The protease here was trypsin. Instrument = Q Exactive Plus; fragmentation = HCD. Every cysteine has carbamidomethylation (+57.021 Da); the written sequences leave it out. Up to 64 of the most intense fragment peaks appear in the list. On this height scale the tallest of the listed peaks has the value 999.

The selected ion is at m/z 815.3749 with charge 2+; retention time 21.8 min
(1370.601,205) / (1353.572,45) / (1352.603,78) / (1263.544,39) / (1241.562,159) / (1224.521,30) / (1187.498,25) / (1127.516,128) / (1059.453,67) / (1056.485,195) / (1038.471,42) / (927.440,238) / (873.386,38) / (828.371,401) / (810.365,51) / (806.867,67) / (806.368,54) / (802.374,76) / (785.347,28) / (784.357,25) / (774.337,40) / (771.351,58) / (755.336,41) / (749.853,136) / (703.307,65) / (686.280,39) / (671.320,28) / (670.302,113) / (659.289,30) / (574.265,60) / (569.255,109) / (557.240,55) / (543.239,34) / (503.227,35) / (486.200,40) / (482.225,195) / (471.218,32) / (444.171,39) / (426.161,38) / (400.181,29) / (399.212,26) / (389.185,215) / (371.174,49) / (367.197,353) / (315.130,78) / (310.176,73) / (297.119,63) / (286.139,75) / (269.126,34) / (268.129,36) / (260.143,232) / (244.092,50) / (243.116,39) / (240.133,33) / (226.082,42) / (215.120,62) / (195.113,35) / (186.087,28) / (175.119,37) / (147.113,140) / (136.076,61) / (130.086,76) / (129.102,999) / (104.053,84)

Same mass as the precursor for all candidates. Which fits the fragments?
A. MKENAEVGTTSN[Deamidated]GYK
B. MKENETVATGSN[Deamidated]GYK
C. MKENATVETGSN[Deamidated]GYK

MKENAEVGTTSN[Deamidated]GYK, candidate A.

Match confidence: 0.99
Peaks accounted for:
  104.053 imm. M
  129.102 y1-H2O
  130.086 y1-NH3
  136.076 imm. Y
  147.113 y1
  186.087 int. NA
  226.082 int. EN-H2O
  243.116 b2-NH3
  244.092 int. EN
  260.143 b2
  268.129 int. EVG-H2O
  286.139 int. EVG
  297.119 int. ENA-H2O
  310.176 y2
  315.130 int. ENA
  367.197 y3
  371.174 b3-H2O
  389.185 b3
  444.171 int. ENAE
  482.225 y4
  486.200 b4-NH3
  503.227 b4
  557.240 b5-NH3
  569.255 y5
  574.265 b5
  670.302 y6
  686.280 b6-NH3
  703.307 b6
  749.853 y14^2+
  771.351 y7
  784.357 b7-H2O
  785.347 b7-NH3
  802.374 b7
  806.368 prec-H2O^2+
  806.867 prec-NH3^2+
  810.365 y8-H2O
  828.371 y8
  927.440 y9
  1038.471 y10-H2O
  1056.485 y10
  1127.516 y11
  1241.562 y12
  1263.544 b12
  1352.603 y13-H2O
  1353.572 y13-NH3
  1370.601 y13